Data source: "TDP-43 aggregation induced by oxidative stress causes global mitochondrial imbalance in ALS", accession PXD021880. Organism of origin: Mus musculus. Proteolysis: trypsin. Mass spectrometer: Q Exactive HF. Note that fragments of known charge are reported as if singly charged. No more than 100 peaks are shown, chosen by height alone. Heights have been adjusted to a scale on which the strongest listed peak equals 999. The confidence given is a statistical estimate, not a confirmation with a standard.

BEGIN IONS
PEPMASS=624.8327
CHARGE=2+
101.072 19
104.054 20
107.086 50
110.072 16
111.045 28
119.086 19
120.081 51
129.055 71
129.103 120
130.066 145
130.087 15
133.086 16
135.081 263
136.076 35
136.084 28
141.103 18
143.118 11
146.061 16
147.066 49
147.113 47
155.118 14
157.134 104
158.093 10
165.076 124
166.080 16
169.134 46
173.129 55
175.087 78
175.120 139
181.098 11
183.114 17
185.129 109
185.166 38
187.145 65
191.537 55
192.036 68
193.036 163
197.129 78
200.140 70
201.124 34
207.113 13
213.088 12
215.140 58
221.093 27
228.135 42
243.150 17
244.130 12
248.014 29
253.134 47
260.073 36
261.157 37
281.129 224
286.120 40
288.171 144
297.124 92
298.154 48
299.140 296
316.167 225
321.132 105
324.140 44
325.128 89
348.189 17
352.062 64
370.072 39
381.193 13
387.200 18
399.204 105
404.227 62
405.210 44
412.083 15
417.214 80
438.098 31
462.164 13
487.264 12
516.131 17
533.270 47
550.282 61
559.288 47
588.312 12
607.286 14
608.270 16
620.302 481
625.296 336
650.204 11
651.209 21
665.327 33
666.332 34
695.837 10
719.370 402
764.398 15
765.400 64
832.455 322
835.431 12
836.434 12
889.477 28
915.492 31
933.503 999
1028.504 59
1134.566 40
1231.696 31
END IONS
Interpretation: LW[+15.9949]TLVSEQTR, probability 0.75
Assignments: 933.503: y8; 620.302: y5; 719.370: y6; 832.455: y7; 316.167: b2; 288.171: a2; 175.120: y1; 399.204: b3-H2O; 417.214: b3; 197.129: TL-H2O internal; 187.145: TL-CO internal; 404.227: y3; 215.140: TL internal; 298.154: b2-H2O; 533.270: y4; 559.288: y9-H2O++; 915.492: y8-H2O; 101.072: immonium Q; 387.200: y3-NH3; 158.093: y1-NH3